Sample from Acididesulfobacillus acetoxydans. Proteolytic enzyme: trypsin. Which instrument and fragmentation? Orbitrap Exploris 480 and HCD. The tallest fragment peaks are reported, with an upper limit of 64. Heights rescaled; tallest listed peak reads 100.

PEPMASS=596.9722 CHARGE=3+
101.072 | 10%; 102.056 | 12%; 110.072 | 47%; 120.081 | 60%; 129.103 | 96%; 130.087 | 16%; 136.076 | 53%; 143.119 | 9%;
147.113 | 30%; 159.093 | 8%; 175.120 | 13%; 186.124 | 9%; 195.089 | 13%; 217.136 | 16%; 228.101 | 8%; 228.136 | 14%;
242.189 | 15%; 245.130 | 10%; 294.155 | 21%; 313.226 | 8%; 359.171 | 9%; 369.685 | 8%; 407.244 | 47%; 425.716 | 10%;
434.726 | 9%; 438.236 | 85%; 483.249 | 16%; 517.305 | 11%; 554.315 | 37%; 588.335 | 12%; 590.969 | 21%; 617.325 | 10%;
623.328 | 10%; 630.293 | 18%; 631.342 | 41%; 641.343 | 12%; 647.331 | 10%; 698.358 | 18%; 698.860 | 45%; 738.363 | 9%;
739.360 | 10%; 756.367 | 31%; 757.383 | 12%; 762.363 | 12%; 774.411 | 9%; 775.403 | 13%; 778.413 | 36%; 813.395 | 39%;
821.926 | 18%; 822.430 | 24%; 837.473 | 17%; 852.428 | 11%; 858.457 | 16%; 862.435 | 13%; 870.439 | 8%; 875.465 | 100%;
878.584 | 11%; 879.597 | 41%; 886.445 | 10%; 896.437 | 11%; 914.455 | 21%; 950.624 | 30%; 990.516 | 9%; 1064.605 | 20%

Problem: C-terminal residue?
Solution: The residue is lysine (K).

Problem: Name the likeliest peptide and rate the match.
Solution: HGVIFSDGTPFNAEAVK (confidence 99%)

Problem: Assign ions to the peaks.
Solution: 147.113 = y1; 517.305 = y5; 631.342 = y6; 778.413 = y7; 875.465 = y8; 438.236 = y8++; 195.089 = b2; 294.155 = b3; 407.244 = b4; 554.315 = b5; 641.343 = b6; 756.367 = b7; 813.395 = b8; 129.103 = y1-H2O; 130.087 = y1-NH3; 739.360 = y14-H2O++; 623.328 = b6-H2O; 738.363 = b7-H2O; 369.685 = b7-H2O++; 896.437 = b9-H2O; 590.969 = p-H2O+++; 217.136 = internal PF-CO; 245.130 = internal PF; 359.171 = internal PFN; 630.293 = internal PFNAEA; 102.056 = imm(E); 110.072 = imm(H); 120.081 = imm(F)
Further peaks fit a co-eluting peptide: HVYSFQYSGTDDLVR/3 at m/z 596.28, with 175.120 = y1; 617.325 = y5; 762.363 = b6; 775.403 = y7; 862.435 = y8